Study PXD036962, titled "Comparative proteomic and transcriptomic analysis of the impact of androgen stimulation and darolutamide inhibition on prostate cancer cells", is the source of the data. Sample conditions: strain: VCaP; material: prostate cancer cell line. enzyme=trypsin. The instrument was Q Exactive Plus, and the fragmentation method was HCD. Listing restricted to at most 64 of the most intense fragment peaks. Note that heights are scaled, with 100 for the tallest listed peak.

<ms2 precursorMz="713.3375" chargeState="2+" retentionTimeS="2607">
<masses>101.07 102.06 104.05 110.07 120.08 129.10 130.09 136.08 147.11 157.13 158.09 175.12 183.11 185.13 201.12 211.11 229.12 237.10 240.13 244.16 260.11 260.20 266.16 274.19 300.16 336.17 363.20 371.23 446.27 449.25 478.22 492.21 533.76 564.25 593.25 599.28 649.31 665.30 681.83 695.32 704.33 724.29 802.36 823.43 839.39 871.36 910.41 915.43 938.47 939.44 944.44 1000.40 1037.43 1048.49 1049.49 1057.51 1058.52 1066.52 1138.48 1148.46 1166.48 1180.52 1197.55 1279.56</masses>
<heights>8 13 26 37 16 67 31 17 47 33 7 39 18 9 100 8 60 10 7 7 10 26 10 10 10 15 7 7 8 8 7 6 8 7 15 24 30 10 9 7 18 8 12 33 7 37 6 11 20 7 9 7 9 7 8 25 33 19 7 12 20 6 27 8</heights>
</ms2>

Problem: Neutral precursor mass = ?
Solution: By the relation M = (m/z − 1.00728) × 2, M is 1424.660 Da.

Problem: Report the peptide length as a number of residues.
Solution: A total of 11 residues.

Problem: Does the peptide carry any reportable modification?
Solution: None.

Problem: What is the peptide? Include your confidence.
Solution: EVMQDYRDELK, probability 99%

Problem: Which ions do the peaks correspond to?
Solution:
imm(Q)	101.07
a1	102.06
imm(M)	104.05
y1-H2O	129.10
y1-NH3	130.09
imm(Y)	136.08
y1	147.11
a2	201.12
b2-H2O	211.11
b2	229.12
MQ internal	260.11
y2	260.20
y3-H2O	371.23
y8(2+)	533.76
y9(2+)	599.28
p-H2O(2+)	704.33
y6	823.43
b8	1037.43
y8-NH3	1049.49
y8	1066.52
a9	1138.48
b9-H2O	1148.46
b9	1166.48
y9-NH3	1180.52
y9	1197.55
b10	1279.56